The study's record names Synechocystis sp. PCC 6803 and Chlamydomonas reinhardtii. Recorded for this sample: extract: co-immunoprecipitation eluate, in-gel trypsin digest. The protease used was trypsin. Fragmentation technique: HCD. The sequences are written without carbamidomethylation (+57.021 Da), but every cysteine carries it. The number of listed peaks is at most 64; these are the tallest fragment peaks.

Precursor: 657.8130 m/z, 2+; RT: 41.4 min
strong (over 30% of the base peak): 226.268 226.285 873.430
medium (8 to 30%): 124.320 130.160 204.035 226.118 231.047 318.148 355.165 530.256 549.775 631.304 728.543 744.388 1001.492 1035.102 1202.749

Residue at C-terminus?
Arginine, symbol R.

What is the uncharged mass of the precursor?
Result 1313.611 Da; calc: (m/z − 1.00728) × 2.

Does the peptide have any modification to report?
Nope.

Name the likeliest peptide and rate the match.
TDPQELTPEER (prob. 0.99)

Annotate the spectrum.
530.256 y4
549.775 y9²⁺
631.304 y5
744.388 y6
873.430 y7
1001.492 y8

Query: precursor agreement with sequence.
The computed m/z is 657.8122; the error is therefore +1.2 ppm.

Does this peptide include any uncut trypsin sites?
No, none.

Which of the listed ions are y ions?
y4, y5, y6, y7, y8 and y9.